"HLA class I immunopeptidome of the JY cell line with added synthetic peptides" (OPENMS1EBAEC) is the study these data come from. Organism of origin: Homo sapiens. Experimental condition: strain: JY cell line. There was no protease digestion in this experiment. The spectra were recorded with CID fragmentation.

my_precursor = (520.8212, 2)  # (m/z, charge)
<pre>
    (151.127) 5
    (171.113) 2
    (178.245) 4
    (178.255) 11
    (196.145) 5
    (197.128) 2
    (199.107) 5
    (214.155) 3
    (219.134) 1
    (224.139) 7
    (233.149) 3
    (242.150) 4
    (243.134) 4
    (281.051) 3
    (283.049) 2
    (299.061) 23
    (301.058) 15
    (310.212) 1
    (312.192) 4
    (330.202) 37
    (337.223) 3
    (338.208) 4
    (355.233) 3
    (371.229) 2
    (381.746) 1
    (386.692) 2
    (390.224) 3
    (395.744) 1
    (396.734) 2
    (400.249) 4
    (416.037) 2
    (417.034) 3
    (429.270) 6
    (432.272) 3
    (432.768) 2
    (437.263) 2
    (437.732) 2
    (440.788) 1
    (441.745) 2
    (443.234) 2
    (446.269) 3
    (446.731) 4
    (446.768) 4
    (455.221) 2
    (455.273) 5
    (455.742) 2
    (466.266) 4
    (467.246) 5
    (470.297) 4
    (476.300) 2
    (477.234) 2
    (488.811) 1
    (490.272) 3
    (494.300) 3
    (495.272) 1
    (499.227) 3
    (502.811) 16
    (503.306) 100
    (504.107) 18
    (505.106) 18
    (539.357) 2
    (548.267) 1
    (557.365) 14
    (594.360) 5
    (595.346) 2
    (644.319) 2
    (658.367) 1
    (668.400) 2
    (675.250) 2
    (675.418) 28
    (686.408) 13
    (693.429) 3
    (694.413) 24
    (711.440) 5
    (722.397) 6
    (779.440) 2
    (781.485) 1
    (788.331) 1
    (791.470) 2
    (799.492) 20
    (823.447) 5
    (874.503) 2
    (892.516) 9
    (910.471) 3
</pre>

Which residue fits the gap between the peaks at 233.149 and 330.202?
The gap comes to 97.053. The residue that fits is proline (P), residue mass 97.053.

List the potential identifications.
QLLEKVPTL 0.99

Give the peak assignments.
a2	214.155
b2-H2O	224.139
y2	233.149
b2	242.150
y3-H2O	312.192
y3	330.202
b3-H2O	337.223
b3-NH3	338.208
b3	355.233
int LEK	371.229
b7-H2O^2+	395.744
y7^2+	400.249
y4	429.270
b8-H2O^2+	446.269
b8^2+	455.273
b4-H2O	466.266
b4-NH3	467.246
int LEKV	470.297
y5-H2O	539.357
y5	557.365
b5-H2O	594.360
b5-NH3	595.346
y6-H2O	668.400
y6	686.408
b6-H2O	693.429
b6-NH3	694.413
b6	711.440
y7-H2O	781.485
b7-NH3	791.470
y7	799.492
b8-NH3	892.516